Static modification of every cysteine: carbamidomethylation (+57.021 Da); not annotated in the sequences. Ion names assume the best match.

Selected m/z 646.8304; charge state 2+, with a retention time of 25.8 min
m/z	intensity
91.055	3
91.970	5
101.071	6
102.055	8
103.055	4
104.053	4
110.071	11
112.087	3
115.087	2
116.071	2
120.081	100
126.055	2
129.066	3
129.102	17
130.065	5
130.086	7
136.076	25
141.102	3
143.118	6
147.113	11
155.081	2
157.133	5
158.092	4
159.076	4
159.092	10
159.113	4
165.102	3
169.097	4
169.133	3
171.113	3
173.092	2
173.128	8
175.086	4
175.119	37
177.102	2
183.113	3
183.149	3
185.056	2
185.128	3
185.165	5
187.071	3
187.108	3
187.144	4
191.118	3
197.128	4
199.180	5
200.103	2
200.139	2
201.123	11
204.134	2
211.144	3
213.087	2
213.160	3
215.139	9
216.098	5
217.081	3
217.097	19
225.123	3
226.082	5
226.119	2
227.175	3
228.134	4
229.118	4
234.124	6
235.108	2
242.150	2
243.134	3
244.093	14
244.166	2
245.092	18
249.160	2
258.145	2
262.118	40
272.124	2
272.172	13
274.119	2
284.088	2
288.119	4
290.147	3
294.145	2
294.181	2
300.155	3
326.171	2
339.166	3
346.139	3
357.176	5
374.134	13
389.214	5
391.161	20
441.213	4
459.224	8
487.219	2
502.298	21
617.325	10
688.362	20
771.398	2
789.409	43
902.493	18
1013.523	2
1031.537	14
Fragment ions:
ion	m/z
y1	175.119
y2	290.147
y3	389.214
y4	502.298
y5	617.325
y6	688.362
y7	789.409
y8	902.493
y9	1031.537
b2	262.118
b3	391.161
y1-NH3	158.092
y7-H2O	771.398
y9-H2O	1013.523
b2-NH3	245.092
b3-NH3	374.134
b4-NH3	487.219
a2	234.124
int. TA-H2O	155.081
int. AD-CO	159.076
int. TA	173.092
int. LV-CO	185.165
int. AD	187.071
int. LT-CO	187.144
int. LT-H2O	197.128
int. DL-CO	201.123
int. LV	213.160
int. LT	215.139
int. NE-CO	216.098
int. EL-H2O	225.123
int. NE-H2O	226.082
int. DL	229.118
int. EL	243.134
int. NE	244.093
int. TAD	288.119
int. ADL	300.155
int. NEL-H2O	339.166
int. NEL	357.176
imm. E	102.055
imm. R-NH3	112.087
imm. F	120.081
Possible peptides:
* FNELTADLVDR | very high, 99%
PTMs: none; Molecular formula: C56H89N15O20; Explained intensity: 64%; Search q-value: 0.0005

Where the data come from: The protease used was trypsin. Fragmentation: HCD; instrument: Q Exactive.